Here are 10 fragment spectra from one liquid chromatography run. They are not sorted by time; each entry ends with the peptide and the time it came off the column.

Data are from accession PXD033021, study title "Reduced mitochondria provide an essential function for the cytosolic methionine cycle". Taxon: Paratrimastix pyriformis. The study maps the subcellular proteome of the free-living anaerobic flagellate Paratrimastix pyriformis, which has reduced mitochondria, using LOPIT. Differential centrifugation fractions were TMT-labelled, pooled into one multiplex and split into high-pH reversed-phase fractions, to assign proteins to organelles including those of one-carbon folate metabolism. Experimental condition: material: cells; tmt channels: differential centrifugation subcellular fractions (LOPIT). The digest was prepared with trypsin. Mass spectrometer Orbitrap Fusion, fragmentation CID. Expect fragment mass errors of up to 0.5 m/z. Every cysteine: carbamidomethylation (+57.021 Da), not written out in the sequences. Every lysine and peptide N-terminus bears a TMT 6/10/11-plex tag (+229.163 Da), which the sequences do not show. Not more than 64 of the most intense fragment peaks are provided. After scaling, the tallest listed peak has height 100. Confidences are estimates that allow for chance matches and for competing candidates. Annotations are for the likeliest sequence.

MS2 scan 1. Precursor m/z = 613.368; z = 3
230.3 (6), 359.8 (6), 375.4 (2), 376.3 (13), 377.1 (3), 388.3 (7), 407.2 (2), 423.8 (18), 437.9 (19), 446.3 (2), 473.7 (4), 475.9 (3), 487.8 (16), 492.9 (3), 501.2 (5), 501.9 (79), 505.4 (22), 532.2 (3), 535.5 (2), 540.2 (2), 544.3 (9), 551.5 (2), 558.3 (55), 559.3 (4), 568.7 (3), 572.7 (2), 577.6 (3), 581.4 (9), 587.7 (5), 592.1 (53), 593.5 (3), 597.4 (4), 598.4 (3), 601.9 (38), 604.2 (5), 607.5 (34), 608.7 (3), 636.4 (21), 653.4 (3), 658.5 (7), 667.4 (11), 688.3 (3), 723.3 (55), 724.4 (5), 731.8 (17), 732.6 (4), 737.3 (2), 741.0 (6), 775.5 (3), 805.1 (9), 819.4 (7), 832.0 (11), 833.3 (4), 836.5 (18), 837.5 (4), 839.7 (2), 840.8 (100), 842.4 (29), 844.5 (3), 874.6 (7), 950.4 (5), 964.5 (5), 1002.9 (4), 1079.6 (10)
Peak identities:
mz,ion
376.3,y1 +K
505.4,y2 +E
636.4,y3 +M
723.3,y4 +S
836.5,y5 +L
964.5,y6 +Q
532.2,y7²⁺ +V
359.8,b2²⁺ +KM
775.5,b3 +G
388.3,b3²⁺
874.6,b4 +V
437.9,b4²⁺
501.9,b5²⁺ +Q
558.3,b6²⁺ +L
601.9,b7²⁺ +S
667.4,b8²⁺ +M
731.8,b9²⁺ +E
607.5,precursor-H2O³⁺
377.1,y1 isotope
724.4,y4 isotope
837.5,y5 isotope
Proposed peptides:
* KMGVQLSMEK, 99%
Elution time: 83.3 minutes

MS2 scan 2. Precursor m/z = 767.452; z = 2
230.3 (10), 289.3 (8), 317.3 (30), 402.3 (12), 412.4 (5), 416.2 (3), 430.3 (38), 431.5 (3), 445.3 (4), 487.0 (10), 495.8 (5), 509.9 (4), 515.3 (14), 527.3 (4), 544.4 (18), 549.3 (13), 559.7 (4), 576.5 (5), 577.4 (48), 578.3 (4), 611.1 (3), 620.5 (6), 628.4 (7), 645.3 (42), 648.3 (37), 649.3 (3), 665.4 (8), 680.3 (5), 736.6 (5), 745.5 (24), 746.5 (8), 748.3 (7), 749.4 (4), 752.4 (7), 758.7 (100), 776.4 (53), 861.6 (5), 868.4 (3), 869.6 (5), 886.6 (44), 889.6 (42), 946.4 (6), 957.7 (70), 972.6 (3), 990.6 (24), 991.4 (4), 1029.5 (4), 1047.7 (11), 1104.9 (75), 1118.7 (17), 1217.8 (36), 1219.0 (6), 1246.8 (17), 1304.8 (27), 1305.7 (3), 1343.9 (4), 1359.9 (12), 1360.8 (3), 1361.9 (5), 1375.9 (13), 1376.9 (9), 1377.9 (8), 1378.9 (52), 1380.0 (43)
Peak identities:
mz,ion
416.2,y3 +QLR
544.4,y5 +GA
645.3,y6 +T
886.6,y8 +QI
957.7,y9 +A
1104.9,y10 +F
1217.8,y11 +L
317.3,b1 +S
430.3,b2 +L
577.4,b3 +F
648.3,b4 +A
776.4,b5 +Q
889.6,b6 +I
990.6,b7 +T
1047.7,b8 +G
1118.7,b9 +A
1246.8,b10 +Q
1359.9,b11 +L
628.4,y6-NH3
869.6,y8-NH3
412.4,b2-H2O
972.6,b7-H2O
289.3,a1
402.3,a2
549.3,a3
620.5,a4
861.6,a6
431.5,b2 isotope
578.3,b3 isotope
649.3,b4 isotope
991.4,b7 isotope
1219.0,y11 isotope
1360.8,b11 isotope
Proposed peptides:
* SLFAQITGAQLR, 99%
Elution time: 117.6 minutes

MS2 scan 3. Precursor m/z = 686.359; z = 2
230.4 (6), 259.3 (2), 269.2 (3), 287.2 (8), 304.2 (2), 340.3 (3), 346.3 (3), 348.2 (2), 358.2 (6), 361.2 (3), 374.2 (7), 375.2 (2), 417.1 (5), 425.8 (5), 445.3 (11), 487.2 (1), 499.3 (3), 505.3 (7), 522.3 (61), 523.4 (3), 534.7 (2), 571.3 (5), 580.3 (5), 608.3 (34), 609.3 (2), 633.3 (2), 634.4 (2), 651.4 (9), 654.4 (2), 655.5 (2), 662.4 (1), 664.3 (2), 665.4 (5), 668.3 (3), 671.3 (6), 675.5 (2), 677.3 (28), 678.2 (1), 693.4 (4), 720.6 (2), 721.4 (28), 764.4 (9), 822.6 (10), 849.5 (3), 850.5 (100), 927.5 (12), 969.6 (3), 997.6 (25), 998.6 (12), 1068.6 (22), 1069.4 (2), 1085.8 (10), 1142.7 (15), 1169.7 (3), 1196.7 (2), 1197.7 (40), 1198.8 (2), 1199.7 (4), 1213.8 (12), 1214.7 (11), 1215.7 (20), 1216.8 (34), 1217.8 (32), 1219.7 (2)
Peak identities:
mz,ion
304.2,y2 +ER
522.3,y4 +FA
651.4,y5 +E
764.4,y6 +I
927.5,y7 +Y
1085.8,y9 +SA
287.2,b1 +G
374.2,b2 +S
445.3,b3 +A
608.3,b4 +Y
721.4,b5 +I
850.5,b6 +E
997.6,b7 +F
1068.6,b8 +A
1197.7,b9 +E
358.2,y3-NH3
505.3,y4-NH3
633.3,y5-H2O
634.4,y5-NH3
346.3,a2
580.3,a4
693.4,a5
822.6,a6
969.6,a7
1169.7,a9
677.3,precursor-H2O²⁺
523.4,y4 isotope
609.3,b4 isotope
1069.4,b8 isotope
1198.8,b9 isotope
Proposed peptides:
* GSAYIEFAER, 99%
Elution time: 85.1 minutes

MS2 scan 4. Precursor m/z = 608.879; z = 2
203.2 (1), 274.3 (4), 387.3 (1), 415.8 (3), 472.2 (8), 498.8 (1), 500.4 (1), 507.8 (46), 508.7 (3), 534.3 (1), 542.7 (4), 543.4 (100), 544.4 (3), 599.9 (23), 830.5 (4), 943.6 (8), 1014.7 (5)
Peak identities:
mz,ion
203.2,y2 +AL
274.3,y3 +A
387.3,y4 +I
500.4,y5 +L
830.5,b5
943.6,b6 +I
1014.7,b7 +A
599.9,precursor-H2O²⁺
Proposed peptides:
* WVTTLIAAL, 99%
Elution time: 188.1 minutes

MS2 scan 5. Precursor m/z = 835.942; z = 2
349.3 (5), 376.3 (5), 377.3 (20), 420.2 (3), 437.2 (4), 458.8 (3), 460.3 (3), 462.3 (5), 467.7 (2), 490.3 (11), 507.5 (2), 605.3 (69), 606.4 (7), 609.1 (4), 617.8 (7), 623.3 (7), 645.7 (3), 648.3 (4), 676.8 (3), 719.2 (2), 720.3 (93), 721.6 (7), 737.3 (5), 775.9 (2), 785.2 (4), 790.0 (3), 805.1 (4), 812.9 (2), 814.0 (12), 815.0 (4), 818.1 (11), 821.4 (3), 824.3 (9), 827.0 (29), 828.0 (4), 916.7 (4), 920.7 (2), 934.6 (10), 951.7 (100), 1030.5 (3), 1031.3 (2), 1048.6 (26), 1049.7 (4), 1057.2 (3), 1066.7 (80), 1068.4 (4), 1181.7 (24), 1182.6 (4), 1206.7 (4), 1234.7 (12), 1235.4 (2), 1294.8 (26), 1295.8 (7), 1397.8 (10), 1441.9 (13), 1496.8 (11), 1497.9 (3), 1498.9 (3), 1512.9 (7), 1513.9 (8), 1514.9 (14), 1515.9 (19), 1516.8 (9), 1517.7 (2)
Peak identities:
mz,ion
437.2,y3 +YVR
623.3,y4 +W
737.3,y5 +N
951.7,y7 +LT
1066.7,y8 +D
1181.7,y9 +D
1294.8,y10 +I
377.3,b1 +F
490.3,b2 +I
720.3,b4 +DD
934.6,b6 +LT
1048.6,b7 +N
1234.7,b8 +W
1397.8,b9 +Y
1496.8,b10 +V
821.4,y6-NH3
1030.5,b7-H2O
349.3,a1
462.3,a2
1206.7,a8
605.3,b3 or y4-H2O
827.0,precursor-H2O²⁺
1031.3,b7-H2O isotope
1049.7,b7 isotope
1182.6,y9 isotope
1295.8,y10 isotope
1497.9,b10 isotope
Proposed peptides:
* FIDDLTNWYVR, 99%
Elution time: 146.0 minutes

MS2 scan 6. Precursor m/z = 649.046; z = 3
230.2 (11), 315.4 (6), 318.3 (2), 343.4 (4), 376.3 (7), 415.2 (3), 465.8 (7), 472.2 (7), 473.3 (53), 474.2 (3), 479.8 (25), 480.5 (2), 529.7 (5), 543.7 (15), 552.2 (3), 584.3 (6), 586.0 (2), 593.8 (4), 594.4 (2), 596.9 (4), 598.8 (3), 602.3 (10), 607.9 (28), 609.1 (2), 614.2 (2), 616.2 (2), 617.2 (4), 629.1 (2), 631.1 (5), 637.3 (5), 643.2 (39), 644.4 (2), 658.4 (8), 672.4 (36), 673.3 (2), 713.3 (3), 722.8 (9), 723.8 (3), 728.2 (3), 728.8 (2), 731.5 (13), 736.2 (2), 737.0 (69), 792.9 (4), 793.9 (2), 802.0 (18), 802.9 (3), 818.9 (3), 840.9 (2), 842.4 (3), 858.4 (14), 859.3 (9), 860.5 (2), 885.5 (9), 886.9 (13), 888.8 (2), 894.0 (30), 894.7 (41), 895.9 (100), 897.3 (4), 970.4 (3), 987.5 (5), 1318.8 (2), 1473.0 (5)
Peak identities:
mz,ion
376.3,y1 +K
473.3,y2 +P
602.3,y3 +E
731.5,y4 +E
987.5,y6 +QQ
802.0,y9²⁺ +EKE
472.2,b2 +IE
415.2,b3²⁺ +K
479.8,b4²⁺ +E
543.7,b5²⁺ +Q
607.9,b6²⁺ +Q
672.4,b7²⁺ +E
737.0,b8²⁺ +E
584.3,y3-H2O
713.3,y4-H2O
842.4,y5-NH3
792.9,y9-H2O²⁺
598.8,b6-H2O²⁺
643.2,precursor-H2O³⁺
474.2,y2 isotope
Proposed peptides:
* IEKEQQEEPK, 99%
Elution time: 56.8 minutes

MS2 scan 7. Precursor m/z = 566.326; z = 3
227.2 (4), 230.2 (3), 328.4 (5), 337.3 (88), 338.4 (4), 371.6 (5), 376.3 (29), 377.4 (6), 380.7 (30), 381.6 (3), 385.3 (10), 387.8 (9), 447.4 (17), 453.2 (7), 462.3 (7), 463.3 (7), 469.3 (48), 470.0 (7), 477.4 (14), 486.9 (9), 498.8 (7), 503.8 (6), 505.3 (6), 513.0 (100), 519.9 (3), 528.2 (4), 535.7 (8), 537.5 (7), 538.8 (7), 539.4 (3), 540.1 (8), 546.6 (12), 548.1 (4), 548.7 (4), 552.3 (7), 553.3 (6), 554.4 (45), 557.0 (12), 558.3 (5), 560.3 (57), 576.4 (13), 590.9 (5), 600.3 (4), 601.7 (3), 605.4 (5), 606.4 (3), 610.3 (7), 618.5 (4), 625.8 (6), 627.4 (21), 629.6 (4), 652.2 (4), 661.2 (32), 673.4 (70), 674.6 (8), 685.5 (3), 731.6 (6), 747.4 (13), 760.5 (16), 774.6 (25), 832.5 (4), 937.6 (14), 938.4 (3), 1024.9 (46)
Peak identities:
mz,ion
376.3,y1 +K
447.4,y2 +A
576.4,y3 +E
673.4,y4 +P
337.3,y4²⁺
760.5,y5 +S
380.7,y5²⁺
462.3,y6²⁺ +Y
535.7,y7²⁺ +F
627.4,b5
774.6,b6 +F
387.8,b6²⁺
937.6,b7 +Y
469.3,b7²⁺
513.0,b8²⁺ +S
661.2,b11²⁺ +PEA
503.8,b8-H2O²⁺
560.3,precursor-H2O³⁺
377.4,y1 isotope
674.6,y4 isotope
938.4,b7 isotope
Proposed peptides:
* GAAVVFYSPEAK, 99%
Elution time: 99.9 minutes

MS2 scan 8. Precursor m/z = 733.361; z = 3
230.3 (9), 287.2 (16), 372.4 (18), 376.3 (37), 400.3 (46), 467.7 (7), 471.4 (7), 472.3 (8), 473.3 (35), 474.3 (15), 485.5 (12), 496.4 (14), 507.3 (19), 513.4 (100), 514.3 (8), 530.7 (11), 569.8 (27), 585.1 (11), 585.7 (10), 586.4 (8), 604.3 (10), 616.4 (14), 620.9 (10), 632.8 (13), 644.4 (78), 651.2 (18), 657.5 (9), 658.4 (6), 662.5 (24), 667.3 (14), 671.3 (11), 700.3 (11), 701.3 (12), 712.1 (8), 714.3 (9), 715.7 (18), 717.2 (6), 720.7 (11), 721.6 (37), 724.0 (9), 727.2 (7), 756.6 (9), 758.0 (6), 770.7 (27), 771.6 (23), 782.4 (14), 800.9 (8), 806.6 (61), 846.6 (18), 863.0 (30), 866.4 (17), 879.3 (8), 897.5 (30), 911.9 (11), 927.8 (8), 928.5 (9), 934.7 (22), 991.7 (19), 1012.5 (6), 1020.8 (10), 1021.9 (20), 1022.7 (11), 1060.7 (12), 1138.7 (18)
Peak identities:
mz,ion
376.3,y1 +K
507.3,y2 +M
667.3,y3 +C
782.4,y4 +D
897.5,y5 +D
1060.7,y6 +Y
604.3,y7²⁺ +F
632.8,y8²⁺ +G
714.3,y9²⁺ +Y
471.4,b2 +QI
934.7,b6
991.7,b7 +G
496.4,b7²⁺
1138.7,b8 +F
569.8,b8²⁺
846.6,b12²⁺
Proposed peptides:
* QITQAYGFYDDCMK, 99%
Elution time: 108.6 minutes

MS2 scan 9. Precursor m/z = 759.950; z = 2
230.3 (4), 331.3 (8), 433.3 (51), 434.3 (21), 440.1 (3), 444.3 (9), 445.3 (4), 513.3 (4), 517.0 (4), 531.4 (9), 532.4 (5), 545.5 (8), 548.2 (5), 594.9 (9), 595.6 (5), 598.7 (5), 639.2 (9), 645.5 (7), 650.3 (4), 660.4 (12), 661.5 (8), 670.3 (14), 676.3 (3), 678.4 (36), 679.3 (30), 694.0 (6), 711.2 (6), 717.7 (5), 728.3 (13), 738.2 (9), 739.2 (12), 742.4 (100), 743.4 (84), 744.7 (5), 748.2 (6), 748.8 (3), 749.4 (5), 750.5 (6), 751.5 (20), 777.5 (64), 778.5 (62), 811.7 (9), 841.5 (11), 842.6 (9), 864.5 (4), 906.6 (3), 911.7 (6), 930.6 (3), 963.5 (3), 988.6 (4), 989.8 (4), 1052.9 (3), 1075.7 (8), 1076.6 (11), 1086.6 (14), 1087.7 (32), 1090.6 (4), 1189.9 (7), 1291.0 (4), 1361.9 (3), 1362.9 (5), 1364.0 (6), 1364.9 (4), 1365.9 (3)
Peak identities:
mz,ion
433.3,y2 +GK
548.2,y3 +D
645.5,y4 +P
742.4,y5 +P
841.5,y6 +V
988.6,y7 +F
1075.7,y8 +S
594.9,y9²⁺ +I
331.3,b1 +T
444.3,b2 +I
531.4,b3 +S
678.4,b4 +F
777.5,b5 +V
1086.6,b8 +PPD
513.3,b3-H2O
660.4,b4-H2O
650.3,a4
434.3,y2 isotope
445.3,b2 isotope
Proposed peptides:
* TISFVPPDGK, 99%
Elution time: 101.7 minutes

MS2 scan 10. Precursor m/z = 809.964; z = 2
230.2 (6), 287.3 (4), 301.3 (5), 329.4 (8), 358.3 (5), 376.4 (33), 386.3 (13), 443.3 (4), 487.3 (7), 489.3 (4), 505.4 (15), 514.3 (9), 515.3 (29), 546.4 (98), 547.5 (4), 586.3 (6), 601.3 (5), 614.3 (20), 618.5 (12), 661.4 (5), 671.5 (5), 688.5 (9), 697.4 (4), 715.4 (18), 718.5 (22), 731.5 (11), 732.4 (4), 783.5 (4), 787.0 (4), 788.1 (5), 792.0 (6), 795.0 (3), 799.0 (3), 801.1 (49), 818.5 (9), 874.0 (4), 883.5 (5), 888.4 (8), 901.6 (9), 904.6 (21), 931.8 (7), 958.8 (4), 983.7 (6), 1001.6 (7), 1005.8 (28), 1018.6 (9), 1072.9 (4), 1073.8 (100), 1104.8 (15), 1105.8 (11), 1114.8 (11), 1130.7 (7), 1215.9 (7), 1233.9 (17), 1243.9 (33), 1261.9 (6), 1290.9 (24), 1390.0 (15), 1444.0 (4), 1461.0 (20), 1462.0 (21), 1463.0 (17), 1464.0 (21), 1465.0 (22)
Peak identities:
mz,ion
376.4,y1 +K
489.3,y2 +I
546.4,y3 +G
661.4,y4 +D
718.5,y5 +G
904.6,y6 +W
1005.8,y7 +T
1104.8,y8 +V
1233.9,y9 +E
287.3,b1 +G
386.3,b2 +V
515.3,b3 +E
614.3,b4 +V
715.4,b5 +T
901.6,b6 +W
958.8,b7 +G
1073.8,b8 +D
1130.7,b9 +G
1243.9,b10 +I
697.4,b5-H2O
883.5,b6-H2O
487.3,a3
586.3,a4
801.1,precursor-H2O²⁺
547.5,y3 isotope
1105.8,y8 isotope
Proposed peptides:
* GVEVTWGDGIK, 99%
Elution time: 104.9 minutes